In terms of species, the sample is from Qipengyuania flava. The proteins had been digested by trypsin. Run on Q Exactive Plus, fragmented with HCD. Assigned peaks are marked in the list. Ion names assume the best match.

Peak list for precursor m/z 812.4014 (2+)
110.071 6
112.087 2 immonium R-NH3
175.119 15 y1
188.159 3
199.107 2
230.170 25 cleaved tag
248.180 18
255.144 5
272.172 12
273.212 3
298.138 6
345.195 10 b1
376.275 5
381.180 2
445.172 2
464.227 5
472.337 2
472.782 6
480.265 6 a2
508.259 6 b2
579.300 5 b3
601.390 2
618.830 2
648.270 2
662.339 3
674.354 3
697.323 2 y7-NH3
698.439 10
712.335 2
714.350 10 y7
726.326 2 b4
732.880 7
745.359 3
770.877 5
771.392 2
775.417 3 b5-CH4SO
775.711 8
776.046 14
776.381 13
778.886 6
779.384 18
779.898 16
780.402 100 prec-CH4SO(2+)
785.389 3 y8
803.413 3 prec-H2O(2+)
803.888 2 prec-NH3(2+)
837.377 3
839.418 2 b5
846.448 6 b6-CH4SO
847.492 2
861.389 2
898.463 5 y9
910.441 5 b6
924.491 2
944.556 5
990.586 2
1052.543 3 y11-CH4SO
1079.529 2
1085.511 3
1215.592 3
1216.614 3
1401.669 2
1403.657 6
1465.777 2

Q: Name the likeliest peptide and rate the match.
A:
1. [TMT6plex]-DYAM[Oxidation]LAPAGGQER	99%

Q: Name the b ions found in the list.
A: b1, b2, b3, b4, b5 and b6.

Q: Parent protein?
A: Cysteine desulfurase (EKJ_11580, A0A3T1CH53), residues 210 to 222; the same sequence is also encoded elsewhere (other genes: 1).